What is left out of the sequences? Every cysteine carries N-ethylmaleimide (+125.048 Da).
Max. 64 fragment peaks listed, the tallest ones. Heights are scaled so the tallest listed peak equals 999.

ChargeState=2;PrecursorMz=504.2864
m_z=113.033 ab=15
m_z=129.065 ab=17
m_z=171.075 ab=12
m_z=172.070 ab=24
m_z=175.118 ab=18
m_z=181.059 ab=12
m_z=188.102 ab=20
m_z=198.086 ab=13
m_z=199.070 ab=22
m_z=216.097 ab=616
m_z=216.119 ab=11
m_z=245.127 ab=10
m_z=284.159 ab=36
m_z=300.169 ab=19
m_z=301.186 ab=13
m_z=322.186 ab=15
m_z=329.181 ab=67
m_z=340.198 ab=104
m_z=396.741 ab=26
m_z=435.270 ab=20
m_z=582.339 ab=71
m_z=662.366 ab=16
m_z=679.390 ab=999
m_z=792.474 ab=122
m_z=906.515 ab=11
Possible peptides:
* TNIPFLFR, secure
Mods: none; Calculated mass: 1006.5600 Da; Explained intensity: 94%; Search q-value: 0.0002; Order not fixed by the main ion series: none
Fragment matches: y5 679.390; b2 216.097; y6 792.474; y5^2+ 340.198; y4 582.339; b3 329.181; y6^2+ 396.741; b2-17 199.070; a2 188.102; y3 435.270; y1 175.118; y5-17 662.366; y2 322.186; a3 301.186; b2-18 198.086; y7 906.515; int. PF 245.127

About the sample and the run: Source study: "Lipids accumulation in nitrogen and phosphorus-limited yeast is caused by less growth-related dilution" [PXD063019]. The study's record names Yarrowia lipolytica and Rhodotorula toruloides. Experimental condition: strain: IFO0880; material: cells; method: label-free data-dependent acquisition, Orbitrap Fusion Lumos. Proteins were digested with trypsin. The experiment used HCD for fragmentation.